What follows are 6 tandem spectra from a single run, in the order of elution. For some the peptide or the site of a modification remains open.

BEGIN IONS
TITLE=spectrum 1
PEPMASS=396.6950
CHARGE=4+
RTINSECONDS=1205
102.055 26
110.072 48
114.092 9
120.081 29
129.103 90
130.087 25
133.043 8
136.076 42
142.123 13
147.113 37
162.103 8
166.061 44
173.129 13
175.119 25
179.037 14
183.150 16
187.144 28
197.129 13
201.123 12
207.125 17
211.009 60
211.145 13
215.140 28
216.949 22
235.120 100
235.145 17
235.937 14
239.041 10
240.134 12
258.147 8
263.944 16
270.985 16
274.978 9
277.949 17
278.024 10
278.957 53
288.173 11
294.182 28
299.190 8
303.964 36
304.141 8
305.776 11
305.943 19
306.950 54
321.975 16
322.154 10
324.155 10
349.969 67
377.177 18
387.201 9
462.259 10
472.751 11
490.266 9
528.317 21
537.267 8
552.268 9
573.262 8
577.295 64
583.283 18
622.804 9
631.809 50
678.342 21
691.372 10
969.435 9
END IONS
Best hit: SPHPPEKC(+57.02)VEEFK (99%)
Backbone bonds with an ion: 6 of 12 | Taxon: Homo sapiens
Peak annotations:
ion	m/z
imm(E)	102.055
imm(H)	110.072
imm(F)	120.081
y1-H2O	129.103
y1-NH3	130.087
imm(C(cam))	133.043
y1	147.113
y2	294.182
b3-H2O	304.141
b3	322.154
b7(2+)	387.201
y4	552.268
y9(2+)	583.283
y10-H2O(2+)	622.804
y10(2+)	631.809

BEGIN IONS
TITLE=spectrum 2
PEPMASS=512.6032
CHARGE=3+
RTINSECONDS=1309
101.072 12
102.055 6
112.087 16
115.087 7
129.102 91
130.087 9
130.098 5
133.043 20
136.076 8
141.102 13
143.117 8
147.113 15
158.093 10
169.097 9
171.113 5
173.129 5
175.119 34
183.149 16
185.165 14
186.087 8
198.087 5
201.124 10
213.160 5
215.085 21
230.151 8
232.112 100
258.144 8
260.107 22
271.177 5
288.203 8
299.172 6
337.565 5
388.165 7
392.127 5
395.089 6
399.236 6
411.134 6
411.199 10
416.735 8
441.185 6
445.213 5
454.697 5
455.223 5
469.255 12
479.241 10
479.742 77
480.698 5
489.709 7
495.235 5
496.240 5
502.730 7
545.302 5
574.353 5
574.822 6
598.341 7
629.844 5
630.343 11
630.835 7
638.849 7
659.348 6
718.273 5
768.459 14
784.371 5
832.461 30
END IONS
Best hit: C(+57.02)VQSTKPSLM(+15.99)IQK (90%)
Backbone bonds with an ion: 4 of 12 | Taxon: Homo sapiens
Peak annotations:
ion	m/z
imm(Q)	101.072
y1-H2O	129.102
y1-NH3	130.087
a1	133.043
y1	147.113
a2	232.112
y2-NH3	258.144
b2	260.107
b3	388.165
y7(2+)	416.735
int. PSLM(+15.99)	445.213
y10(2+)	574.822
y11-H2O(2+)	629.844
y11-NH3(2+)	630.343
y11(2+)	638.849
y7-CH4SO	768.459
b7-NH3	784.371
y7	832.461

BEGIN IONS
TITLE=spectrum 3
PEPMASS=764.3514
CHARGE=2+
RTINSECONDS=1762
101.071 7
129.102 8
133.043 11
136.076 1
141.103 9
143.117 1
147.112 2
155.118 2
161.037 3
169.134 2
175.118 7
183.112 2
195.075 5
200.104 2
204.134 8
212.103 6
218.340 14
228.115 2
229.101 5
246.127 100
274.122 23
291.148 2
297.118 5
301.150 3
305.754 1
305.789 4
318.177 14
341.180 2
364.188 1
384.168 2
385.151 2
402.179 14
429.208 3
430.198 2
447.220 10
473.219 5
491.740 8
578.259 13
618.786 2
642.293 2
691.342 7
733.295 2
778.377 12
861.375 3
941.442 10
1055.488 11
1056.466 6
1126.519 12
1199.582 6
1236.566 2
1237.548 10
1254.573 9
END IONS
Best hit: C(+57.02)IQANYSLMENGK (99%)
Backbone bonds with an ion: 11 of 12 | Taxon: Homo sapiens
Peak annotations:
ion	m/z
imm(Q)	101.071
y1-H2O	129.102
a1	133.043
imm(Y)	136.076
y1	147.112
int. QA	200.104
y2	204.134
a2	246.127
b2	274.122
y3-NH3	301.150
y3	318.177
int. YSL	364.188
b3-H2O	384.168
b3-NH3	385.151
b3	402.179
y4-H2O	429.208
y4-NH3	430.198
y4	447.220
b4	473.219
y5	578.259
y11-H2O(2+)	618.786
y6	691.342
b6-NH3	733.295
y7	778.377
y8	941.442
y9	1055.488
y10	1126.519
y11-H2O	1236.566
y11-NH3	1237.548
y11	1254.573

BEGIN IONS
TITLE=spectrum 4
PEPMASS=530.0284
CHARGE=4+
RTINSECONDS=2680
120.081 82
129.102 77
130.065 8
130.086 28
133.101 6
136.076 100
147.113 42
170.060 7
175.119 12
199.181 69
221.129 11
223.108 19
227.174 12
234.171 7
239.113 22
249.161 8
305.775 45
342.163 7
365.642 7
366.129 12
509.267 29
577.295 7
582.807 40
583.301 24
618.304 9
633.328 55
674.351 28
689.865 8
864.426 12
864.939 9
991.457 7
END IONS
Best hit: LLYSDFLTFLDRDDGAKK (90%)
Backbone bonds with an ion: 7 of 17 | Taxon: Homo sapiens
Peak annotations:
ion	m/z
imm(F)	120.081
y1-H2O	129.102
y1-NH3	130.086
imm(Y)	136.076
y1	147.113
a2	199.181
b2	227.174
int. YSD	366.129
y9(2+)	509.267
y10(2+)	582.807
y6	633.328
y12(2+)	689.865
y15(2+)	864.426

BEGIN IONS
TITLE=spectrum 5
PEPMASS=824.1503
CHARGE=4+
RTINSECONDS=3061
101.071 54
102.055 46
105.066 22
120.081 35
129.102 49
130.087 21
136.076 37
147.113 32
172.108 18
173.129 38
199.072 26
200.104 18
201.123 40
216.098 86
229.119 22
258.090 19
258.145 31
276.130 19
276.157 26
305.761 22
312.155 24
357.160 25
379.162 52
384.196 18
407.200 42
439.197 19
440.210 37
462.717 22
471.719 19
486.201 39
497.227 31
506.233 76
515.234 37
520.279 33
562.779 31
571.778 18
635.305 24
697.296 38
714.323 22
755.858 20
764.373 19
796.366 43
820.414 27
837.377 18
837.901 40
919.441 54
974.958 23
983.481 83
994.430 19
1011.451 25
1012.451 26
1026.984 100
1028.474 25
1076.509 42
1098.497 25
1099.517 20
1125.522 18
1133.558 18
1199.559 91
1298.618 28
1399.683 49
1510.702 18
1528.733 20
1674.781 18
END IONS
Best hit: QAKEPC(+57.02)VESLVSQYFQTVTDYGKDLMEK (99%)
Backbone bonds with an ion: 20 of 27 | Taxon: Homo sapiens
Peak annotations:
ion	m/z
a1	101.071
imm(E)	102.055
imm(F)	120.081
y1-H2O	129.102
y1-NH3	130.087
imm(Y)	136.076
y1	147.113
a2	172.108
int. SL-CO	173.129
b2	200.104
int. SL	201.123
int. SQ	216.098
int. VE	229.119
int. PC(+57.02)	258.090
y2-H2O	258.145
y2	276.157
int. PC(+57.02)V	357.160
int. SQY	379.162
y3	407.200
int. QYF	439.197
b4-NH3	440.210
b8-H2O(2+)	462.717
b8(2+)	471.719
int. EPC(+57.02)V	486.201
b9-H2O(2+)	506.233
b9(2+)	515.234
y4	520.279
b10-H2O(2+)	562.779
b10(2+)	571.778
y5	635.305
b6-NH3	697.296
b6	714.323
y13-NH3(2+)	755.858
y13(2+)	764.373
b7-NH3	796.366
y7	820.414
y14(2+)	837.901
y15(2+)	919.441
y16-NH3(2+)	974.958
y8	983.481
b9-H2O	1011.451
b9-NH3	1012.451
y17(2+)	1026.984
y18(2+)	1076.509
y9	1098.497
b10-NH3	1125.522
y10	1199.559
y11	1298.618
y12	1399.683
y13-NH3	1510.702
y14	1674.781

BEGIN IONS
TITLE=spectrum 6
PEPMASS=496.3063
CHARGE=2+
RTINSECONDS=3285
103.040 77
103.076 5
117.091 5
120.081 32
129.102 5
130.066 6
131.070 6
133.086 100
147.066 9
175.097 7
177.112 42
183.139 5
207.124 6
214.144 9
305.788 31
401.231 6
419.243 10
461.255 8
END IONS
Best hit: unidentified

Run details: Sample: Homo sapiens. The study characterises the protein composition of HDL particles isolated from plasma of non-diabetic hemodialysis patients and compares it with HDL from healthy potential kidney donors. Label-free quantification identifies HDL proteins that are more or less abundant in hemodialysis patients. Digest: trypsin. Spectrometer: Q Exactive.